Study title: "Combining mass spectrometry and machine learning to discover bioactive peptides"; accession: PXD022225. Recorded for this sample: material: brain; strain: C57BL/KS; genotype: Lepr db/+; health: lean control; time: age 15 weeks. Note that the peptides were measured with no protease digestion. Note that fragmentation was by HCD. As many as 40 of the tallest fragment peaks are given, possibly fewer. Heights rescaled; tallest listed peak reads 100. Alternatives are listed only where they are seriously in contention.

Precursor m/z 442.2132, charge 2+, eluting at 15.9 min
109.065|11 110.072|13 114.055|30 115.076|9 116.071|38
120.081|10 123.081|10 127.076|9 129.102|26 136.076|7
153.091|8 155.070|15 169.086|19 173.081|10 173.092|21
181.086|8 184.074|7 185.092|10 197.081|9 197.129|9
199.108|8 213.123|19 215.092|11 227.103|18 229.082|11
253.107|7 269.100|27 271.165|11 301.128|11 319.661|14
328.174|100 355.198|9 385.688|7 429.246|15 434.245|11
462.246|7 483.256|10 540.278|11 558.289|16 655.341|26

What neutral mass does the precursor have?
Multiplying (m/z − 1.00728) by 2 gives a neutral mass of 882.412 Da.

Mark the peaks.
| m/z | ion |
|---|---|
| 116.071 | y1 +P |
| 173.092 | y2 +G |
| 429.246 | y4 +KQ |
| 558.289 | y5 +E |
| 655.341 | y6 +P |
| 328.174 | y6++ |
| 385.688 | y7++ +D |
| 114.055 | b1 +[+42.0106]-A |
| 229.082 | b2 +D |
| 540.278 | y5-H2O |
| 319.661 | y6-NH3++ |
| 199.108 | internal PE-CO |
| 227.103 | internal PE |
| 355.198 | internal PEK |
| 483.256 | internal PEKQ |

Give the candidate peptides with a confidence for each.
* [+42.0106]-ADPEKQGP (confidence 0.99)

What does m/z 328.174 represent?
The peak at m/z 328.174 is assigned to y6++, which represents the last 6 residues (PEKQGP), charge 2+.